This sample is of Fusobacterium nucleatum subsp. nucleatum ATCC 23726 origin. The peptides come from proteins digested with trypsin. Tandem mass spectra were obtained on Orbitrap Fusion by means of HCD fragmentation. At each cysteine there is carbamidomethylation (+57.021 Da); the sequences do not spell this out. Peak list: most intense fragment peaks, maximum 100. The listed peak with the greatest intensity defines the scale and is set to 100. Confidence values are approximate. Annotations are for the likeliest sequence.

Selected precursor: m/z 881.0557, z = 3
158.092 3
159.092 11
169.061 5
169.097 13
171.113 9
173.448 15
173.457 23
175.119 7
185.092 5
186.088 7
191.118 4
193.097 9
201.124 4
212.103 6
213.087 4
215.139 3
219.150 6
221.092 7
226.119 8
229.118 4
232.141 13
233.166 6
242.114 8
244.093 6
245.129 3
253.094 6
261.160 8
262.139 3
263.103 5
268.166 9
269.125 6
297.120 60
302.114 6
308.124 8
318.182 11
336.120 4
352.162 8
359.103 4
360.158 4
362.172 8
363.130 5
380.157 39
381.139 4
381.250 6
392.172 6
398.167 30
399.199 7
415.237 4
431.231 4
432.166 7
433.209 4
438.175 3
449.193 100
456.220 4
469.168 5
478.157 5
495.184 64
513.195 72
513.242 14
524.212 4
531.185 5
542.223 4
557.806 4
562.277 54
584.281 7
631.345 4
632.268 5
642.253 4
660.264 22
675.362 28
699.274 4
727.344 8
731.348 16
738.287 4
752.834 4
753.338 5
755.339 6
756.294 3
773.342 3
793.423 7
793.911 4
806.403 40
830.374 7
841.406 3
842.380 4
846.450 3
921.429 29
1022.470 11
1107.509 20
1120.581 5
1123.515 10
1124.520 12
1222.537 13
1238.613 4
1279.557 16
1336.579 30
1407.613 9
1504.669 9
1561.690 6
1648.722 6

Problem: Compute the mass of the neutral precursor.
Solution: That works out to 2640.145 Da: (m/z − 1.00728) × 3.

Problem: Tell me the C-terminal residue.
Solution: Arginine (R).

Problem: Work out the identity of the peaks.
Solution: 175.119 -> y1, 232.141 -> y2, 392.172 -> y3, 449.193 -> y4, 562.277 -> y5, 675.362 -> y6, 806.403 -> y7, 921.429 -> y8, 1107.509 -> y9, 1222.537 -> y10, 1279.557 -> y11, 1336.579 -> y12, 1407.613 -> y13, 1504.669 -> y14, 752.834 -> y14 2+, 1561.690 -> y15, 1648.722 -> y16, 169.061 -> b2, 297.120 -> b3, 398.167 -> b4, 513.195 -> b5, 660.264 -> b6, 773.342 -> b7, 830.374 -> b8, 158.092 -> y1-NH3, 432.166 -> y4-NH3, 380.157 -> b4-H2O, 381.139 -> b4-NH3, 495.184 -> b5-H2O, 642.253 -> b6-H2O, 755.339 -> b7-H2O, 269.125 -> a3, 632.268 -> a6, 169.097 -> PA internal, 171.113 -> IG internal, 186.088 -> GQ internal, 193.097 -> GY-CO internal, 221.092 -> GY internal, 226.119 -> GPA internal, 233.166 -> FI-CO internal, 242.114 -> SGP internal, 261.160 -> FI internal, 263.103 -> DF internal, 302.114 -> DW internal, 308.124 -> GYS internal, 318.182 -> FIG internal, 360.158 -> DML internal, 415.237 -> MLIG internal, 433.209 -> DFIG internal, 159.092 -> Imm-W, 753.338 -> y14 2+ isotope

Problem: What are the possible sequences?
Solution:
* (pyro)-QGQTDFIGYSGPAGGDWDMLIGCGR, probability 99%

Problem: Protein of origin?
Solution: Glutaconate CoA-transferase subunit A (gctA, D5RC25), residues 42 to 66.

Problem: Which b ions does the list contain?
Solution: b2, b3, b4, b5, b6, b7 and b8.

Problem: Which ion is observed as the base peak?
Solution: The ion y4 gives the peak at m/z 449.193; it corresponds to the last 4 residues (GCGR), charge 1+.